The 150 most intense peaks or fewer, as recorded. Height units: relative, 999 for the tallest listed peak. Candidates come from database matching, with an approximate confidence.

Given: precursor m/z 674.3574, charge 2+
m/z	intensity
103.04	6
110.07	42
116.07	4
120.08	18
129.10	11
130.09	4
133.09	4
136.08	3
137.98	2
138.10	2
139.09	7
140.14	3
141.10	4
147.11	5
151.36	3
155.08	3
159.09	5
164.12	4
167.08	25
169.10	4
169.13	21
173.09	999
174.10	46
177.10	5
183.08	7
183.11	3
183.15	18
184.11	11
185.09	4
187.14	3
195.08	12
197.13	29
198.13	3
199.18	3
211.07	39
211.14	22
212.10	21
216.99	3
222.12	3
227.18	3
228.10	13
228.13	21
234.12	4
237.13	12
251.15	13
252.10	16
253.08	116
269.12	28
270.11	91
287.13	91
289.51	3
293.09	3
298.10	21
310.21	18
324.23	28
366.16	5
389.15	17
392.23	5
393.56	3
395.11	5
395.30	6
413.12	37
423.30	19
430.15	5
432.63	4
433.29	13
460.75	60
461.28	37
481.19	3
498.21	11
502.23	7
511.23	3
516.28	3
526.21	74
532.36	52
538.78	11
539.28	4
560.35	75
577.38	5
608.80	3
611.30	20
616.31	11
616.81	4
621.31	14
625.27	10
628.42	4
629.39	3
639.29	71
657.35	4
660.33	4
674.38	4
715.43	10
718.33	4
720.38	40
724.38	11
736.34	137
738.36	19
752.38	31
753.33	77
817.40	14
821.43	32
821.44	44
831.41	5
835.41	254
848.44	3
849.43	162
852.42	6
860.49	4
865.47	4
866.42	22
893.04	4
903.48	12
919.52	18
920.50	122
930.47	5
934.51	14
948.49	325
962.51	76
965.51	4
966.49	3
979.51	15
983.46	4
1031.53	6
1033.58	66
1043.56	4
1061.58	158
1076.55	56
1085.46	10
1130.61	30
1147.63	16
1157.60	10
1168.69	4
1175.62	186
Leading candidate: VPLLHC(cam)DLINPG
Posterior probability: 0.99
Mods: carbamidomethylation on C6 | Error: -1.0 ppm | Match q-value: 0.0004 | Protein: Eosinophil cationic protein (RNASE3, P12724) | Protein positions: 105-116 | Cleavage: one end was not made by the enzyme
Fragment matches: 173.09 y(2), 287.13 y(3), 197.13 b(2), 310.21 b(3), 423.30 b(4), 560.35 b(5), 720.38 b(6), 835.41 b(7), 948.49 b(8), 1061.58 b(9), 1175.62 b(10), 155.08 y(2)-H2O, 269.12 y(3)-H2O, 270.11 y(3)-NH3, 611.30 y(6)-NH3, 616.31 y(11)-NH3^2, 817.40 b(7)-H2O, 1043.56 b(9)-H2O, 1157.60 b(10)-H2O, 169.13 a(2), 395.30 a(4), 532.36 a(5), 920.50 a(8), 1033.58 a(9), 1147.63 a(10), 183.15 internal PL-CO, 184.11 internal NP-CO, 199.18 internal LL-CO, 211.14 internal PL, 212.10 internal NP, 227.18 internal LL, 228.13 internal IN, 251.15 internal LH, 298.10 internal HC(cam), 324.23 internal PLL, 389.15 internal C(cam)DL, 413.12 internal HC(cam)D, 461.28 internal PLLH, 502.23 internal C(cam)DLI, 526.21 internal LHC(cam)D, 736.34 internal PLLHC(cam)D, 110.07 H immonium, 174.10 y(2) M+1, 198.13 b(2) M+1

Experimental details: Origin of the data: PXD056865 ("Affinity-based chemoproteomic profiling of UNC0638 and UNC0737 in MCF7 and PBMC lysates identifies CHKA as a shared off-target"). organism=Homo sapiens. Recorded for this sample: strain: peripheral blood mononuclear cells; material: whole cell lysate; extract: affinity pull-down on immobilised UNC0965 (biotinylated UNC0638). Enzyme: trypsin. Mass spectrometer: Q Exactive. Fragment m/z values are singly charged equivalents where a charge could be assigned, and as recorded otherwise.